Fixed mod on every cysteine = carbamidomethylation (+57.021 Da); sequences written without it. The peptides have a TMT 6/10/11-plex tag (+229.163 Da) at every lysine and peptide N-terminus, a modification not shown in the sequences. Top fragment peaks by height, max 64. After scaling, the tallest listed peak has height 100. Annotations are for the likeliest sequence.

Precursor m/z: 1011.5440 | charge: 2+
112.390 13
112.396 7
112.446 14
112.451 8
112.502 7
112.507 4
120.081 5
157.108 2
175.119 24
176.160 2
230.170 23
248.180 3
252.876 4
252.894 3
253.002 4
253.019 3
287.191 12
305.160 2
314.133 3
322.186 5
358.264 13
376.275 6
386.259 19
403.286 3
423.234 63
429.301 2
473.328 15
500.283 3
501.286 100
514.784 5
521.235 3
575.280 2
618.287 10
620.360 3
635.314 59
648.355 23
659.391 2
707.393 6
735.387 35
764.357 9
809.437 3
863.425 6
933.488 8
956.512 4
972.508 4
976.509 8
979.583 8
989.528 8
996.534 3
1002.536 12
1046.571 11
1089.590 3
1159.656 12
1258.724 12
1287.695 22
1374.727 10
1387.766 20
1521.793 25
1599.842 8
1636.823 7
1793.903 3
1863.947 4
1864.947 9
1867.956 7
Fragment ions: 175.12 is y1; 322.19 is y2; 423.23 is y3; 635.31 is y5; 764.36 is y6; 863.43 is y7; 976.51 is y8; 1089.59 is y9; 1287.70 is y11; 1374.73 is y12; 1521.79 is y13; 1636.82 is y14; 287.19 is b1; 386.26 is b2; 501.29 is b3; 648.36 is b4; 735.39 is b5; 933.49 is b7; 1046.57 is b8; 1159.66 is b9; 1258.72 is b10; 1387.77 is b11; 1599.84 is b13; 157.11 is y1-H2O; 305.16 is y2-NH3; 521.24 is y4-NH3; 618.29 is y5-NH3; 358.26 is a2; 620.36 is a4; 707.39 is a5; 1002.54 is prec-H2O²⁺; 314.13 is internal PDT; 120.08 is Imm-F; 230.17 is whole tag
Peptide candidates:
1. GVDFSPTLLVEPDTFR - 0.99
Chemical formula: C90[13C]4H145N20[15N]O28 | Theoretical neutral mass: 2021.0672 Da | Precursor error: +3.1 ppm | Backbone bonds with an ion: 13 of 15 | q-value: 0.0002

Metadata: The sample was obtained from Oceanidesulfovibrio marinus. The sample: run type: fraction series; strain: CS1; material: cells. The digestion used trypsin. Mass spectrometer Q Exactive Plus, fragmentation HCD.